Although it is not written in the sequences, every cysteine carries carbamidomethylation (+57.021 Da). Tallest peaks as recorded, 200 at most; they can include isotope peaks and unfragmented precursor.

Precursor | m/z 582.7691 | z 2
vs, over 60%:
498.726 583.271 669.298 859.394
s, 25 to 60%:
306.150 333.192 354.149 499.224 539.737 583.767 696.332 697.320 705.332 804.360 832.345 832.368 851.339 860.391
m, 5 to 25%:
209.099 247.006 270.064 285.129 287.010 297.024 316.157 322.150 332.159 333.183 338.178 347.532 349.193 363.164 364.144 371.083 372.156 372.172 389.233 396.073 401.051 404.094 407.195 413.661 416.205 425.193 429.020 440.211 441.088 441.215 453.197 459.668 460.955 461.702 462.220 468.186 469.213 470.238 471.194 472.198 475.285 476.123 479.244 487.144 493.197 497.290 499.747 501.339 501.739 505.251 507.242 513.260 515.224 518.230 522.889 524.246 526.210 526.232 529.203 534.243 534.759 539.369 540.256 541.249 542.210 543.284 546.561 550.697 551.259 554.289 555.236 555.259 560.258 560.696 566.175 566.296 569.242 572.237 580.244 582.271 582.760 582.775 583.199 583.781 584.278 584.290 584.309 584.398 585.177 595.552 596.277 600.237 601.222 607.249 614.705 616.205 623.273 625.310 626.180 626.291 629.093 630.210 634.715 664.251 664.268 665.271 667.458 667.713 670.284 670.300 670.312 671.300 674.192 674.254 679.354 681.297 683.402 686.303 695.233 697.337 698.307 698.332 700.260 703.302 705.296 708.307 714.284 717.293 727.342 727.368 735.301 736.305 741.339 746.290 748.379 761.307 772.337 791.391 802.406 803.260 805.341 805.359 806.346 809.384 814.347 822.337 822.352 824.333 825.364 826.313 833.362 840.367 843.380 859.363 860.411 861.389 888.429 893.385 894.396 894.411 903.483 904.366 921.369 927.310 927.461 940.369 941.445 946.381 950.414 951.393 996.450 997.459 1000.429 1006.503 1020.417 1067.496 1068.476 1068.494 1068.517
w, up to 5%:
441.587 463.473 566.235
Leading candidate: PAHYAEYWK
ID confidence: 0.99
Mods: none; Calculated monoisotopic mass: 1163.5400 Da; Precursor mass error: -14.0 ppm; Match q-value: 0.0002
Matched peaks: 333.192 y2, 696.332 y5, 859.394 y6, 996.450 y7, 498.726 y7^2+, 1067.496 y8, 534.243 y8^2+, 306.150 b3, 469.213 b4, 540.256 b5, 669.298 b6, 832.368 b7, 814.347 b7-18, 1000.429 b8-18, 804.360 a7, 582.775 precursor^2+, 499.224 y7^2+ isotope, 670.300 b6 isotope, 697.337 y5 isotope, 805.359 a7 isotope, 860.391 y6 isotope, 861.389 y6 2nd isotope, 997.459 y7 isotope

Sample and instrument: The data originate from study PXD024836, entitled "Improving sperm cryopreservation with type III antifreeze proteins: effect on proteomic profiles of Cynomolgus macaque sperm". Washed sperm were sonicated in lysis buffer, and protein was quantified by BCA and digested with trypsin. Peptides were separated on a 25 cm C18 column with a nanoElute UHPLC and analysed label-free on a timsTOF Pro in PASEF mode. The sample: organism: Macaca fascicularis; material: sperm. The peptides result from digestion with trypsin. Instrument = timsTOF Pro.